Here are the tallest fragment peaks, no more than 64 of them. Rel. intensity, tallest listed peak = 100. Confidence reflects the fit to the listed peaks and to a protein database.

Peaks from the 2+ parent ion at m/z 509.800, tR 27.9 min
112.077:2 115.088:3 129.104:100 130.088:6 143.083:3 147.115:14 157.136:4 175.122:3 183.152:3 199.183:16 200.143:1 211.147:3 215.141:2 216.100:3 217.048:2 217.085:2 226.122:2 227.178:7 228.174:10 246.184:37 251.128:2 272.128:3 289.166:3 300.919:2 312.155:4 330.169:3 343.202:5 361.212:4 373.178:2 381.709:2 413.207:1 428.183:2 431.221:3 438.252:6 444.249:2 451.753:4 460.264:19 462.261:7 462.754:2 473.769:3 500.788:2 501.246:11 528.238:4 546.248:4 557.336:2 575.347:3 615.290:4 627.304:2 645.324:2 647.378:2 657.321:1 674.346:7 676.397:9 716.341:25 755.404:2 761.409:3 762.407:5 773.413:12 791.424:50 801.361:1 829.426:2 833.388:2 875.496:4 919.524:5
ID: VKDTITDVK
Confidence: confident, 99%
Modified residues: none | Elemental formula: C44H79N11O16 | Bonds covered: 8 of 8 | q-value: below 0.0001 | Observed mass: 1017.585 Da | Residues whose order the peaks leave open: none
Labelled peaks:
  129.10 y1-H2O
  130.09 y1-NH3
  147.12 y1
  211.15 b2-NH3
  215.14 int TI
  217.09 int DT
  228.17 b2
  246.18 y2
  330.17 int DTI
  343.20 b3
  361.21 y3
  431.22 int DTIT
  444.25 b4
  451.75 y8-NH3^2
  460.26 y8^2
  462.26 y4
  557.34 b5
  575.35 y5
  676.40 y6
  755.40 b7-H2O
  773.41 b7
  791.42 y7
  919.52 y8

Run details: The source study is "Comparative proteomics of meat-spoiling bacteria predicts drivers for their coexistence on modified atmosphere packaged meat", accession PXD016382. Sample conditions: material: bacterial cells; medium: meat simulation medium; time: exponential growth phase. The peptides come from proteins digested with trypsin. The fragmentation method was HCD, and the measurements were made on Q Exactive HF-X.